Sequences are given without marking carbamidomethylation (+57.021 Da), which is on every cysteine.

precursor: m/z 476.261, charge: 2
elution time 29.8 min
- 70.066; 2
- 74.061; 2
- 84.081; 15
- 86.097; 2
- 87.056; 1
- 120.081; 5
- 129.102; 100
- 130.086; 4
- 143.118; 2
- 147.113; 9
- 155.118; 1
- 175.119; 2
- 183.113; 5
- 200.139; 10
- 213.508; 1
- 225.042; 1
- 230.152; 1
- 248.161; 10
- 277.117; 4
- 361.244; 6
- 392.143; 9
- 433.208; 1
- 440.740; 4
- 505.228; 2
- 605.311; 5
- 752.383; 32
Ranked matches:
* AKFEDLTK - high, 99%
Modifications: none
Share of listed intensity explained: 94%
Residues the ladder does not order: E4-D5
Identified fragments: 74.061 -> imm(T) | 84.081 -> imm(K-17) | 86.097 -> imm(L/I) | 120.081 -> imm(F) | 129.102 -> y1-18 | 130.086 -> y1-17 | 147.113 -> y1 | 183.113 -> b2-17 | 200.139 -> b2 | 230.152 -> y2-18 | 248.161 -> y2 | 361.244 -> y3 | 392.143 -> int. FED | 440.740 -> y7^2 | 505.228 -> int. FEDL | 605.311 -> y5 | 752.383 -> y6

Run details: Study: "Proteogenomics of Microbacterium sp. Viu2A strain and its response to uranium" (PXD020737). The specimen is from Microbacterium sp. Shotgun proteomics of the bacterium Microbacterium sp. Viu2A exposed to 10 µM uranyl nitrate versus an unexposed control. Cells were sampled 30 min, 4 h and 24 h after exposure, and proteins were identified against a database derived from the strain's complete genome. Digestion was done with trypsin. Instrument used: Q Exactive HF.